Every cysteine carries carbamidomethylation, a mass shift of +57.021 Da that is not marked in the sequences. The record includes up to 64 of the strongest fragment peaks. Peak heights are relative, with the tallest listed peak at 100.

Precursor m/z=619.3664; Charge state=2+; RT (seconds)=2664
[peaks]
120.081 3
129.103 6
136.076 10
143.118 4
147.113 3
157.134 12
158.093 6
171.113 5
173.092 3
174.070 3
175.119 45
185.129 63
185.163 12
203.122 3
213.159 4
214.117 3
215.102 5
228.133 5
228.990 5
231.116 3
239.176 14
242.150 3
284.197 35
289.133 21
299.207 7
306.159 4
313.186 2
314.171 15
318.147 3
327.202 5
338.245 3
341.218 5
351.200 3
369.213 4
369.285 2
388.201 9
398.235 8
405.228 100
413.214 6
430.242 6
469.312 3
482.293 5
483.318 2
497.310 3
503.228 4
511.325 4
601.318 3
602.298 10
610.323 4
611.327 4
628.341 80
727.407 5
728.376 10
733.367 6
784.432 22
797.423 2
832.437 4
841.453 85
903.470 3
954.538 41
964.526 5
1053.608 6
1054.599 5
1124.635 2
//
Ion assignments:
| m/z | ion |
|---|---|
| 175.119 | y1+ +R |
| 430.242 | y4+ +PAS |
| 628.341 | y6+ +PT |
| 727.407 | y7+ +V |
| 784.432 | y8+ +G |
| 841.453 | y9+ +G |
| 954.538 | y10+ +I |
| 1053.608 | y11+ +V |
| 1124.635 | y12+ +A |
| 185.129 | b2+ +IA |
| 284.197 | b3+ +V |
| 511.325 | b6+ +IGG |
| 158.093 | y1-NH3+ |
| 413.214 | y4-NH3+ |
| 306.159 | y6-NH3++ |
| 157.134 | a2+ |
| 143.118 | int AV-CO |
| 171.113 | int AV |
| 213.159 | int VI |
| 214.117 | int GGV |
| 228.133 | int IGG |
| 327.202 | int VIGG |
| 341.218 | int AVIG |
Proposed sequence: IAVIGGVPTPASR [near certain]
PTMs: none | Monoisotopic mass: 1236.7190 Da | Mass error: -0.6 ppm | Share of listed intensity explained: 58% | Cleavages seen: 9 of 12 | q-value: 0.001

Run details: Sample details: organism: Metallosphaera javensis; material: whole cells; treatment: none (host monoculture). Peptides were produced with trypsin as the protease. The measurements used Orbitrap Exploris 480 as the mass spectrometer and HCD for fragmentation.